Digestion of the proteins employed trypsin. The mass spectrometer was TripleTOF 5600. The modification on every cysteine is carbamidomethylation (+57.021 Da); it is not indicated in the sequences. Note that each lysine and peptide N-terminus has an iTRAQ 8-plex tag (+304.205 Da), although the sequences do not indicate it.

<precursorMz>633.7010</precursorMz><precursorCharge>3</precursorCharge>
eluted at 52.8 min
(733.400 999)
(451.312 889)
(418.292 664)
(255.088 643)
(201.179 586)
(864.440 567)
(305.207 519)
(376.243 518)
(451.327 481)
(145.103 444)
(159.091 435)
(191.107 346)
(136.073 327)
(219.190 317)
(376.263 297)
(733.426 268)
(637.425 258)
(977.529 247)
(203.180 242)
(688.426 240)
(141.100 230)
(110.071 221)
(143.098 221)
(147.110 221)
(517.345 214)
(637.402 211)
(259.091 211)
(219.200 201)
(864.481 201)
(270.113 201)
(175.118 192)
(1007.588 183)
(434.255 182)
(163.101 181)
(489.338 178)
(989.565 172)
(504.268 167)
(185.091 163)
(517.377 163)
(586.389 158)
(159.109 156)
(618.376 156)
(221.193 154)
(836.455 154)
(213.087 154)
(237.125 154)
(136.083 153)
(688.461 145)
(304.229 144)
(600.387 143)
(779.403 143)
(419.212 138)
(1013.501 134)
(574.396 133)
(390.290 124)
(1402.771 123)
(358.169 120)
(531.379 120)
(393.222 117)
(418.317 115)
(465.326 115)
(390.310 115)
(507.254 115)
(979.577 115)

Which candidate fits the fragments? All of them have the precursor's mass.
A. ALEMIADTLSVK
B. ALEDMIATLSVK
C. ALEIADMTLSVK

The peptide is ALEDMIATLSVK (B).

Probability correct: 0.90
Fragment annotation: 376.24: b1, 451.31: y1, 489.34: b2, 618.38: b3, 637.43: y3, 733.40: b4, 864.44: b5, 977.53: b6